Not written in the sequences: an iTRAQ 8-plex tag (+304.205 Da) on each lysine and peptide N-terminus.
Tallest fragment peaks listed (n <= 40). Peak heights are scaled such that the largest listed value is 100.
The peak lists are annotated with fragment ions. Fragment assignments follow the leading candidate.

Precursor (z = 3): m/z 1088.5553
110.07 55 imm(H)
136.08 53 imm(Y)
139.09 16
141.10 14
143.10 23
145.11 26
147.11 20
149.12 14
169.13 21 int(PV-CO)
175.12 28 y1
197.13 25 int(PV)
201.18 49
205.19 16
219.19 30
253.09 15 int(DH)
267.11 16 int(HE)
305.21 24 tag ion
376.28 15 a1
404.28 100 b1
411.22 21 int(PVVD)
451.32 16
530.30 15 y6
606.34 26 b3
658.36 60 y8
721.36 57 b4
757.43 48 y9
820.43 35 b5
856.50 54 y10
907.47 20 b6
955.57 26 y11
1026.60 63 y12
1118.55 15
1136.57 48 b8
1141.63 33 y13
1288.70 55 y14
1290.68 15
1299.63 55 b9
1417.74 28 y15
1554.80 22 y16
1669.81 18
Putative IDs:
* VSDDVSTQYPVVDHEFDAVVVGAGGAGLR	high, 99%
PTMs: only the fixed ones | Molecular formula: C136[13C]7H223N38[15N]O48 | Mass error: +0.9 ppm | Share of listed intensity explained: 79% | Protein's organism: Acanthochromis polyacanthus | Precursor neutral mass: 3262.644 Da | Order not shown by the fragments: S2-D3, T7-Q8, P10-D13, G22-A23, G24-L28

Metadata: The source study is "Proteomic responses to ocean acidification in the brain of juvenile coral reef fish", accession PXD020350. The sample was prepared from Acanthochromis polyacanthus. Conditions of this sample: material: whole brain; time: juvenile, 5 weeks old; extract: protein, tryptic peptides, SCX fractionated; mixed channels: control and elevated CO2 (short-term, long-term, inter-generational) for sensitive and tolerant parental phenotypes. Enzyme: trypsin. For these measurements the instrument was Q Exactive HF.